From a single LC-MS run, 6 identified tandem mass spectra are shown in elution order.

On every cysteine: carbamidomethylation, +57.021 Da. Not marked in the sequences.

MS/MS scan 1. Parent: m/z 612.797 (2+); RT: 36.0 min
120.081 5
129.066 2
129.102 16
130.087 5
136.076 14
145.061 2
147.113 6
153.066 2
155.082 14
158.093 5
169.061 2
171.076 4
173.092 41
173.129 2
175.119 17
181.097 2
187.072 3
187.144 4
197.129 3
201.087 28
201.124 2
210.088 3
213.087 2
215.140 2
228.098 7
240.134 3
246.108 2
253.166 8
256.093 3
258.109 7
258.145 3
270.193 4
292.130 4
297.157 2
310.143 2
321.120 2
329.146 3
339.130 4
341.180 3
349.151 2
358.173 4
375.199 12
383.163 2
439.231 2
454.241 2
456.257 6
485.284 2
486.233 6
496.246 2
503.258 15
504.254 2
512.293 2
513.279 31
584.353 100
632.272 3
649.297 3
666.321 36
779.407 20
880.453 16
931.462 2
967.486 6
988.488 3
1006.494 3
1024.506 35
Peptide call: AEGSTLYQGE[Methyl]R
Certainty: good
Calculated mass: 1223.5782 Da | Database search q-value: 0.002 | Stretches of unproven order: A1-E2, G9-E10
Ions assigned: y1+ = 175.119; y3+ = 375.199; y4+ = 503.258; y5+ = 666.321; y6+ = 779.407; y7+ = 880.453; y8+ = 967.486; y9+ = 1024.506; b2+ = 201.087; b3+ = 258.109; y1-NH3+ = 158.093; y3-NH3+ = 358.173; y4-NH3+ = 486.233; y5-NH3+ = 649.297; y9-H2O+ = 1006.494; a2+ = 173.092; int GS = 145.061; int EG-H2O = 169.061; int EG = 187.072; int TL-CO = 187.144; int TL-H2O = 197.129; int TL = 215.140; int GST-H2O = 228.098; int GST = 246.108; int YQ = 292.130; int QGE[Methyl] = 329.146; int YQG = 349.151; Y immonium = 136.076

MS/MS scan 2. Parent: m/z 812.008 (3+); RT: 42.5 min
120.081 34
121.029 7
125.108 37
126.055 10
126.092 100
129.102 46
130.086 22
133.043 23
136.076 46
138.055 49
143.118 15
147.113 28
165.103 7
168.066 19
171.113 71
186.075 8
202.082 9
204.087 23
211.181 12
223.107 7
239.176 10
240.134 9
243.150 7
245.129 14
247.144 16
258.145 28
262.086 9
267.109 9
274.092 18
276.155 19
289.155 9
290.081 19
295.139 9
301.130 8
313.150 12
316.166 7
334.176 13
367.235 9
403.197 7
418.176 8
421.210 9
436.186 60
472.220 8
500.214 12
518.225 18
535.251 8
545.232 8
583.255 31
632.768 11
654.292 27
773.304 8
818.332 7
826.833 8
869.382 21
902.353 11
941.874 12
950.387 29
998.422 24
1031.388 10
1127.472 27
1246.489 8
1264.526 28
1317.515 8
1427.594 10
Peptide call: [Acetyl]-KYSNPTNCYHEESQAFCEK
Certainty: good
Calculated mass: 2433.0002 Da | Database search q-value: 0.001 | Stretches of unproven order: P5-C8
Ions assigned: y1+ = 147.113; y2+ = 276.155; y3+ = 436.186; y4+ = 583.255; y5+ = 654.292; y7+ = 869.382; y8+ = 998.422; y9+ = 1127.472; y10+ = 1264.526; y10++ = 632.768; y11+ = 1427.594; y15++ = 950.387; b1+ = 171.113; b2+ = 334.176; b3+ = 421.210; b4+ = 535.251; b13++ = 826.833; y1-H2O+ = 129.102; y1-NH3+ = 130.086; y2-H2O+ = 258.145; y3-H2O+ = 418.176; y15-NH3++ = 941.874; b2-H2O+ = 316.166; b3-H2O+ = 403.197; b4-NH3+ = 518.225; a1+ = 143.118; int SN = 202.082; int CE-CO = 262.086; int HE = 267.109; int CE = 290.081; int NPT-H2O = 295.139; int YH = 301.130; int NPT = 313.150; int PTNCYH = 773.304; F immonium = 120.081; C(cam) immonium = 133.043; Y immonium = 136.076

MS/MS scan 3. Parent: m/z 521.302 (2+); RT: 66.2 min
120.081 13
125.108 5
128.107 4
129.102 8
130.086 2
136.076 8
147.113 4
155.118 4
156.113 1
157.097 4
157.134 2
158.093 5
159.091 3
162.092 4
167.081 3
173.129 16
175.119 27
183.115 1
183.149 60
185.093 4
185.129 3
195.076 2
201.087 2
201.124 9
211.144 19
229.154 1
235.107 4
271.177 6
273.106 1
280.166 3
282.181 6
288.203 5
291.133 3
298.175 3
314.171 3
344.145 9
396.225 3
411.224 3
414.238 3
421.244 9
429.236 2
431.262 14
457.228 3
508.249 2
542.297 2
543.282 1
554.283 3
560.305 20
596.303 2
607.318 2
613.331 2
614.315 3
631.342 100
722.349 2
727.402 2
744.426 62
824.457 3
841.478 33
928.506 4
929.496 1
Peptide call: LSPLAEE[Methyl]LR
Certainty: good
Calculated mass: 1040.5866 Da | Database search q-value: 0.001 | Stretches of unproven order: none
Ions assigned: y1+ = 175.119; y2+ = 288.203; y3+ = 431.262; y4+ = 560.305; y5+ = 631.342; y6+ = 744.426; y7+ = 841.478; y7++ = 421.244; y8+ = 928.506; b2+ = 201.124; b3+ = 298.175; y1-NH3+ = 158.093; y2-NH3+ = 271.177; y3-NH3+ = 414.238; y4-H2O+ = 542.297; y4-NH3+ = 543.282; y5-H2O+ = 613.331; y5-NH3+ = 614.315; y6-NH3+ = 727.402; y7-NH3+ = 824.457; b2-H2O+ = 183.115; b3-H2O+ = 280.166; a2+ = 173.129; int SP-CO = 157.097; int LA-CO = 157.134; int SP-H2O = 167.081; int PL-CO = 183.149; int SP = 185.093; int LA = 185.129; int AE = 201.087; int PL = 211.144; int PLA = 282.181; int LAE = 314.171; int AEE[Methyl] = 344.145; int PLAE = 411.224; int LAEE[Methyl] = 457.228; int PLAEE[Methyl] = 554.283

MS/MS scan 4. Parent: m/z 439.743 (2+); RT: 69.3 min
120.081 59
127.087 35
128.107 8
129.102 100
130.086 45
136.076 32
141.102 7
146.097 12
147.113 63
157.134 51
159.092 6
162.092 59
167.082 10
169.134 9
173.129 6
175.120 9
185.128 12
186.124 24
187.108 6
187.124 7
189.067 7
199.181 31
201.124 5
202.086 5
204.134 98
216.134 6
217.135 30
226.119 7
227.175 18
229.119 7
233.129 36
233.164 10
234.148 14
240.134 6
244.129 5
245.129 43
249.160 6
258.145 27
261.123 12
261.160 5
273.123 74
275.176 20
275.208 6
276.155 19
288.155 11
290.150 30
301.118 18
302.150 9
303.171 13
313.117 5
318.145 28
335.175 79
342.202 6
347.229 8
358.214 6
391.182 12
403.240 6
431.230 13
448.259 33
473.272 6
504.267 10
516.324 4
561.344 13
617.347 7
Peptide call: [Delta:H(2)C(2)]-QYLIMGK
Certainty: good
Calculated mass: 877.4732 Da | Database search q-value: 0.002 | Stretches of unproven order: Q1-Y2
Ions assigned: y1+ = 147.113; y2+ = 204.134; y3+ = 335.175; y4+ = 448.259; y5+ = 561.344; b2+ = 318.145; b3+ = 431.230; y1-H2O+ = 129.102; y1-NH3+ = 130.086; y2-H2O+ = 186.124; y2-NH3+ = 187.108; b2-NH3+ = 301.118; a1+ = 127.087; a2+ = 290.150; int LIM = 358.214; Y immonium = 136.076

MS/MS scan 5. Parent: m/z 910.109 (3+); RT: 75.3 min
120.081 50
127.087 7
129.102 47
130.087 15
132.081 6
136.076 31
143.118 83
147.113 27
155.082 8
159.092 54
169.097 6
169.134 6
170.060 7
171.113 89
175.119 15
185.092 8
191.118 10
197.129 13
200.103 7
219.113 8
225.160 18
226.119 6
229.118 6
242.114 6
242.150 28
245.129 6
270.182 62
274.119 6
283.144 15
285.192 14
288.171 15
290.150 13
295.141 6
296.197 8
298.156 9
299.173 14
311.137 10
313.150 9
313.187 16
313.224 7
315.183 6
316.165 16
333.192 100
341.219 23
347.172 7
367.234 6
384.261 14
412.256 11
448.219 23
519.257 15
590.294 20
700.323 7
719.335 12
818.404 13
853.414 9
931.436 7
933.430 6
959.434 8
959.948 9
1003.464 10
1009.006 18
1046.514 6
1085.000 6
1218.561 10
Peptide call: GIVAAFYSGPSQSDKGDLDVEAADWK at M+2
Certainty: good
Runners-up: GIVAAFYSGPSQ[Deamidated]SDKGDLDVEAADWK at M+1 (speculative)
The extra dalton could be deamidation or an isotope peak.
Calculated mass: 2725.2871 Da | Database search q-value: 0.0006 | Stretches of unproven order: G1-I2, F6-K15, G16-D17
Ions assigned (first sequence): y1+ = 147.113; y2+ = 333.192; y3+ = 448.219; y4+ = 519.257; y5+ = 590.294; y6+ = 719.335; y7+ = 818.404; y8+ = 933.430; y9+ = 1046.514; y11+ = 1218.561; b2+ = 171.113; b3+ = 270.182; b4+ = 341.219; b5+ = 412.256; y1-H2O+ = 129.102; y1-NH3+ = 130.087; y2-H2O+ = 315.183; y2-NH3+ = 316.165; a2+ = 143.118; a4+ = 313.224; a5+ = 384.261; int GP-CO = 127.087; int GP = 155.082; int PS = 185.092; int AF-CO = 191.118; int AF = 219.113; int DL = 229.118; int SGP = 242.114; int VAA = 242.150; int FY-CO = 283.144; int AAF = 290.150; int PSQ-H2O = 295.141; int FY = 311.137; int PSQ = 313.150; F immonium = 120.081; Y immonium = 136.076; W immonium = 159.092

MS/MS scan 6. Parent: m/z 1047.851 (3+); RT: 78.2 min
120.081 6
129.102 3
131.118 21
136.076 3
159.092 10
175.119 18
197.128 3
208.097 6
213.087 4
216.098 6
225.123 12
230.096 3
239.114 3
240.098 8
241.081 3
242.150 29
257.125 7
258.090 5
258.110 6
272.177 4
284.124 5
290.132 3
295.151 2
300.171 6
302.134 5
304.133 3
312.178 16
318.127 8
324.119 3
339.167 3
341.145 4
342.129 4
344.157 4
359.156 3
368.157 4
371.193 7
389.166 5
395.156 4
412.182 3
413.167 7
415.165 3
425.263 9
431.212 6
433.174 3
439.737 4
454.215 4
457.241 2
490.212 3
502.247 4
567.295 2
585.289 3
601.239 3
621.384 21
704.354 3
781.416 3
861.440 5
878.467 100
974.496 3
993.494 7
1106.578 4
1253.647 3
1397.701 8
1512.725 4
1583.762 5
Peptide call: LQETAMWLLSQQQADGSFLDPCPVIHR at M+1
Certainty: firm
Calculated mass: 3139.5219 Da | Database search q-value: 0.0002 | Stretches of unproven order: L1-Q2, T4-Q13, G16-S17, P23-V24
Ions assigned: y1+ = 175.119; y2+ = 312.178; y3+ = 425.263; y5+ = 621.384; y6+ = 781.416; y7+ = 878.467; y7++ = 439.737; y8+ = 993.494; y9+ = 1106.578; y10+ = 1253.647; y12+ = 1397.701; y13+ = 1512.725; y14+ = 1583.762; b2+ = 242.150; b3+ = 371.193; y2-NH3+ = 295.151; y7-NH3+ = 861.440; b2-NH3+ = 225.123; int PV = 197.128; int DP = 213.087; int SQ = 216.098; int PC-CO = 230.096; int QE-H2O = 240.098; int QQ = 257.125; int PC = 258.090; int QE = 258.110; int WL-CO = 272.177; int ETA-H2O = 284.124; int MW-CO = 290.132; int WL = 300.171; int ETA = 302.134; int TAM = 304.133; int MW = 318.127; int QET-H2O = 341.145; int SQQ = 344.157; int QET = 359.156; int AMW = 389.166; int MWL = 431.212; int ETAM = 433.174; int PCPV = 454.215; int LSQQ = 457.241; int TAMW = 490.212; int AMWL = 502.247; int PCPVI = 567.295; int PCPVIH = 704.354; F immonium = 120.081; W immonium = 159.092

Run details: Proteolysis: trypsin. Acquisition details: instrument Q Exactive, fragmentation HCD.